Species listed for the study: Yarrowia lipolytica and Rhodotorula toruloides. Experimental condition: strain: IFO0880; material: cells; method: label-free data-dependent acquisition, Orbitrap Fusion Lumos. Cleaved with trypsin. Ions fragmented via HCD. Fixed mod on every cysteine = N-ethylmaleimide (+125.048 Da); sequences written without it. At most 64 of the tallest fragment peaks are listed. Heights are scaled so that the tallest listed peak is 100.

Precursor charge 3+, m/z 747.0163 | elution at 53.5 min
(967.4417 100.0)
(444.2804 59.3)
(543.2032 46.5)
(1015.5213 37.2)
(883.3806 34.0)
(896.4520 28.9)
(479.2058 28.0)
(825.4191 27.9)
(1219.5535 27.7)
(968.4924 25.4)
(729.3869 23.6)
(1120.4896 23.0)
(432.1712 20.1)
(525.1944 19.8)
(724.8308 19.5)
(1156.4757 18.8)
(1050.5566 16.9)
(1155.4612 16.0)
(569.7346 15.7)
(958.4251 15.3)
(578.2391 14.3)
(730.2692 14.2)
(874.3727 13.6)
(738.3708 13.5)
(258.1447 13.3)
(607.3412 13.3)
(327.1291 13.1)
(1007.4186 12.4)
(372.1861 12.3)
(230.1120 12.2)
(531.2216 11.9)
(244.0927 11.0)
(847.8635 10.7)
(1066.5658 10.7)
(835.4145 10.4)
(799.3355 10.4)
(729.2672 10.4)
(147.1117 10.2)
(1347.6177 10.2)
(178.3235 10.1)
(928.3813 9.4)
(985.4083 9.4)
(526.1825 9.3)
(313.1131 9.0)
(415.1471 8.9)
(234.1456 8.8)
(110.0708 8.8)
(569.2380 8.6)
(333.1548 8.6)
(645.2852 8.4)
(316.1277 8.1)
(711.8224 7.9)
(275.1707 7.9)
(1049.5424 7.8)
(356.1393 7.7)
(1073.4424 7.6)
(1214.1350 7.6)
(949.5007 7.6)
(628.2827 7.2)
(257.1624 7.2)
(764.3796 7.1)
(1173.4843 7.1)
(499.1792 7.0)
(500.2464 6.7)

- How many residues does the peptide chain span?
  The peptide has 21 residues.

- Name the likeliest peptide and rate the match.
  SMHTVNEEGSTVAASMYPLSK, 0.99

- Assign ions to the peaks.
  y_4 444.2804 | y_8 896.4520 | y_7 825.4191 | b_11-17 1156.4757 | b_11-18 1155.4612 | b_11-18^2 578.2391 | y_6 738.3708 | y_5 607.3412 | internal AAS 230.1120 | y_10 1066.5658 | b_7 799.3355 | y_1 147.1117 | b_8 928.3813 | b_9 985.4083 | y_2 234.1456 | imm. H 110.0708 | y_10-17 1049.5424 | b_3 356.1393 | b_11 1173.4843

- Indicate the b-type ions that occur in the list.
  b3, b7, b8, b9 and b11.